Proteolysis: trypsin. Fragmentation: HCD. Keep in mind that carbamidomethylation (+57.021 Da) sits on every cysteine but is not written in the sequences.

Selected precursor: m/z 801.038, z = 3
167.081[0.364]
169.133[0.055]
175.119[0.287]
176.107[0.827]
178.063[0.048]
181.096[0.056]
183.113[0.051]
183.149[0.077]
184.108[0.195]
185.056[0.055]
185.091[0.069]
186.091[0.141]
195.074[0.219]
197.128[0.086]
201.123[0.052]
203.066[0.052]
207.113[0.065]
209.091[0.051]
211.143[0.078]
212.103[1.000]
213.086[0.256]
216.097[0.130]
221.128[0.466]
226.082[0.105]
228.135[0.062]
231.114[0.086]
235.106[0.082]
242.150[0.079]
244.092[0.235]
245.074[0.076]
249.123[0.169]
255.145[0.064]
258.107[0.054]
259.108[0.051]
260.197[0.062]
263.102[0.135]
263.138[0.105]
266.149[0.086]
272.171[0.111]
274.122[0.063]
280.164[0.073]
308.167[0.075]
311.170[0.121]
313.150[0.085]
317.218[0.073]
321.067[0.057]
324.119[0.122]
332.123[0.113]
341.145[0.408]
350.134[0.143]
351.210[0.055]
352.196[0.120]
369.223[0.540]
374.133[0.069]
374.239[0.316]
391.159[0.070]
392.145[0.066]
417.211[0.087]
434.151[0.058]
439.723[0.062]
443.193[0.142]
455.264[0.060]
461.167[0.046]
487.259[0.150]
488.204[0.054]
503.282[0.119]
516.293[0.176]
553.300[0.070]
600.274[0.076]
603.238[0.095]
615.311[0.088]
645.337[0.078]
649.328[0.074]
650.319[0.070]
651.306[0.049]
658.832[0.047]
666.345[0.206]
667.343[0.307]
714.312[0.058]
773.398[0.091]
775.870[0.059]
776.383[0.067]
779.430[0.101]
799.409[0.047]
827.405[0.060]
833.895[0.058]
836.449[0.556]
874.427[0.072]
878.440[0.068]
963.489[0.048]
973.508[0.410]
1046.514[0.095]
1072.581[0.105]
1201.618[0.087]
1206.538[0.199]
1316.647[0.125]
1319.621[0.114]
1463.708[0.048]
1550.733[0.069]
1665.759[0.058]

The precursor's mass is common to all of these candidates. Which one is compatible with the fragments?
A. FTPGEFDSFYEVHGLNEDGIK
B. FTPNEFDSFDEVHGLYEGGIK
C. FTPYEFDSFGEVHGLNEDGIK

B, sequence FTPNEFDSFDEVHGLYEGGIK. b and y ions matched to peaks: 3 for A, 18 for B and 3 for C.

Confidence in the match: very strong, 99%
Identified fragments: 221.128 [a2]; 226.082 [int. EGG-H2O]; 228.135 [int. GGI]; 231.114 [b2-H2O]; 244.092 [int. EGG]; 249.123 [b2]; 260.197 [y2]; 313.150 [int. TPN]; 317.218 [y3]; 332.123 [int. FDS-H2O]; 341.145 [int. PNE]; 350.134 [int. FDS]; 374.133 [int. EFD-H2O]; 374.239 [y4]; 391.159 [int. NEF]; 392.145 [int. EFD]; 443.193 [b4-NH3]; 487.259 [y9++]; 503.282 [y5]; 603.238 [int. PNEFD]; 650.319 [y12-NH3++]; 658.832 [y12++]; 666.345 [y6]; 775.870 [y14++]; 779.430 [y7]; 836.449 [y8]; 973.508 [y9]; 1072.581 [y10]; 1201.618 [y11]; 1316.647 [y12]; 1463.708 [y13]; 1550.733 [y14]; 1665.759 [y15]